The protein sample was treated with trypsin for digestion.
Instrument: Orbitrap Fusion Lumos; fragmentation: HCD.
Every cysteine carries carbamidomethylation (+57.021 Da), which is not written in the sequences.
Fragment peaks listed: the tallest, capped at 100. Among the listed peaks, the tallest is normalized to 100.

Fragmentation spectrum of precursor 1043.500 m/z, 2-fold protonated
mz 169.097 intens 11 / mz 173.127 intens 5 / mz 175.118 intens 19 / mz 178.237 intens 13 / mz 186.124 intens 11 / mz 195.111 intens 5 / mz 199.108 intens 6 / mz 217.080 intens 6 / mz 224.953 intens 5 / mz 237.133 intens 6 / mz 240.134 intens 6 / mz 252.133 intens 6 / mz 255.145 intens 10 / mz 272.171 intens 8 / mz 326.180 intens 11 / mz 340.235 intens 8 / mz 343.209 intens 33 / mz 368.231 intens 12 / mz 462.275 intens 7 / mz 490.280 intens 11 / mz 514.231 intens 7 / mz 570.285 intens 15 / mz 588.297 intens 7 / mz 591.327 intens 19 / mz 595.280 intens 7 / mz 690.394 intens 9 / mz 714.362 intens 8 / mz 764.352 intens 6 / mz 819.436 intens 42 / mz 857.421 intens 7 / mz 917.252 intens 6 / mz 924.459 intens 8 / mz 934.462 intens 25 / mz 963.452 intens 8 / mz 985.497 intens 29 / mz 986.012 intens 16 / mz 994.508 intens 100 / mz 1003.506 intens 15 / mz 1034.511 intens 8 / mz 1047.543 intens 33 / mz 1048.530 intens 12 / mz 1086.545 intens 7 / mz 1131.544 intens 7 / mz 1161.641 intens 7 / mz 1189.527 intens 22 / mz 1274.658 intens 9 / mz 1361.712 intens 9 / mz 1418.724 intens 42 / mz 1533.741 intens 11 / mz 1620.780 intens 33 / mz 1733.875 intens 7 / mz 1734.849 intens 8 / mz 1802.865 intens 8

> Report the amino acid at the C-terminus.
The residue is arginine (R).

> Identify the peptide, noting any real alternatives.
KGS[+79.9663]ISDGSNILDEVTFPAR (prob. 0.98)

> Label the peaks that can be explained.
prec-H3PO4^2 994.508, y13 1418.724, y7 819.436, y3 343.209, y15 1620.780, y9 1047.543, y8 934.462, y5 591.327, y1 175.118, b6-H3PO4 570.285, b4-H3PO4 368.231, y3-NH3 326.180, b2 186.124, y14 1533.741, y4 490.280, b2-NH3 169.097, b3-H3PO4 255.145, y11 1274.658, y6 690.394, y12 1361.712, y17-H3PO4 1802.865, prec-H2O^2 1034.511, y16 1733.875

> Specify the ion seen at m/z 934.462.
You are looking at y8 at m/z 934.462, which corresponds to the last 8 residues (DEVTFPAR), charge 1+.

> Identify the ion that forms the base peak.
mz=994.508; ion=prec-H3PO4^2; description=the whole peptide after loss of phosphoric acid

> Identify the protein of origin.
Membrane protein MLC1 (Mlc1, Q8VHK5), residues 181 to 199.